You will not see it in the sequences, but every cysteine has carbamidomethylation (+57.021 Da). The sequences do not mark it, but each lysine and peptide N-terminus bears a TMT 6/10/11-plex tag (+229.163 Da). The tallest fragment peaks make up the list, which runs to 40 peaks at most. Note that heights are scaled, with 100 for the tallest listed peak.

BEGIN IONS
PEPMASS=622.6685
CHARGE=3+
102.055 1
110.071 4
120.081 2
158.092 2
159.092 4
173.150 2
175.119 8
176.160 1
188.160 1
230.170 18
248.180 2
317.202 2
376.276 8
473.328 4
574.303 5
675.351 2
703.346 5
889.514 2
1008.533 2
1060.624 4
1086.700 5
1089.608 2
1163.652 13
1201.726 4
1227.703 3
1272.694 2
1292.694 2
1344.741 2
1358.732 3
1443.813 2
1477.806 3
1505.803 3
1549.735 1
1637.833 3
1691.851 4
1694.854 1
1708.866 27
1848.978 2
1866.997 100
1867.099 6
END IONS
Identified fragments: 230.170 tag ion, 1163.652 y8, 175.119 y1, 703.346 b4, 574.303 b3, 159.092 immonium W, 1477.806 a10, 1505.803 b10, 1358.732 b9, 317.202 b1, 675.351 a4, 158.092 y1-NH3, 120.081 immonium F, 1292.694 y9, 102.055 immonium E
Best candidate: SQEEPGKGSFWR, probability 99%
Calculated mass: 1864.9837 Da; Matched intensity: 27%; Bond coverage: 6 of 11; Measured neutral mass: 1864.984 Da

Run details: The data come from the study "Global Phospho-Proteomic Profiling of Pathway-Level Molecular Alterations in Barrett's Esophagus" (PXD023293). Sample source (organism): Homo sapiens. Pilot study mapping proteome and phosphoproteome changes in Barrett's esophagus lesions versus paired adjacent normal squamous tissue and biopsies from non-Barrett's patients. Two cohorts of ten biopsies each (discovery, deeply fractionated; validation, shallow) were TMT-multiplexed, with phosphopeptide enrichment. Experimental condition: material: esophageal biopsy; multiplexed: Barrett's esophagus, paired adjacent normal and non-Barrett's control biopsies. Digestion protease: trypsin. These spectra were measured on Q Exactive HF-X. Peaks come from MaxQuant's processed lists, in which most multiply charged fragments are given as 1+.